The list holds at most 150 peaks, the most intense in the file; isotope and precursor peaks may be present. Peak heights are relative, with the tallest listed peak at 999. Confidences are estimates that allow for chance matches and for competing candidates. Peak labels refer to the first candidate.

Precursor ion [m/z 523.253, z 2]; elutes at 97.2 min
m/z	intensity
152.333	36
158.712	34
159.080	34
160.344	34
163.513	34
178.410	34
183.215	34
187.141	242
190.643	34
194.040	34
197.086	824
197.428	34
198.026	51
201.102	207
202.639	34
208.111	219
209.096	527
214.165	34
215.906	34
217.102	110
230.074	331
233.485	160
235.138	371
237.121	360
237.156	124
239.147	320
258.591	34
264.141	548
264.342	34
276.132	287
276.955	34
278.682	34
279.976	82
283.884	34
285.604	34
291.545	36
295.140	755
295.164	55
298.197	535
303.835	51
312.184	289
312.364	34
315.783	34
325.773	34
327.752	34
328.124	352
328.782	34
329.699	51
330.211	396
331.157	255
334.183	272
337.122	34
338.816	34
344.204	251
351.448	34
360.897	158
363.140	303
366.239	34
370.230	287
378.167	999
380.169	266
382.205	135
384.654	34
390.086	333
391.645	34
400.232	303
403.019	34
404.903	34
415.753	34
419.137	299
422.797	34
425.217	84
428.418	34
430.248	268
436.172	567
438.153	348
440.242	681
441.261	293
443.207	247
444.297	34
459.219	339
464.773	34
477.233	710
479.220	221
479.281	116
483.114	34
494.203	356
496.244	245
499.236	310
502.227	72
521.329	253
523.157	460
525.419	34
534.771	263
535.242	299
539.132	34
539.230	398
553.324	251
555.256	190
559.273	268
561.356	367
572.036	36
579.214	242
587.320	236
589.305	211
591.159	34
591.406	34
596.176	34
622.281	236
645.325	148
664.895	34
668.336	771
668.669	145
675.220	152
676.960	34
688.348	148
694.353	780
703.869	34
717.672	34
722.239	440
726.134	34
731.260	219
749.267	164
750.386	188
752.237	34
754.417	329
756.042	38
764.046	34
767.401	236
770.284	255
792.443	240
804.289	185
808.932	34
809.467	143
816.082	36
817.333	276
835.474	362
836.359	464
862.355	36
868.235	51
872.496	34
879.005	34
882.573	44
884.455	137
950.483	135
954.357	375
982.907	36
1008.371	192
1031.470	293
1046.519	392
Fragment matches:
312.18  y_2
378.17  b_3
440.24  y_3
555.26  y_4
668.34  y_5
750.39  y_6-NH3
767.40  y_6
Best match: YDVLDQHR (confidence 0.40)

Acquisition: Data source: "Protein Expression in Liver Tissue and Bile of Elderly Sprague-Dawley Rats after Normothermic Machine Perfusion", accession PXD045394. Sample species: Rattus norvegicus. Conditions of this sample: strain: Sprague-Dawley; material: liver tissue. Proteolysis: trypsin. Measured on impact II.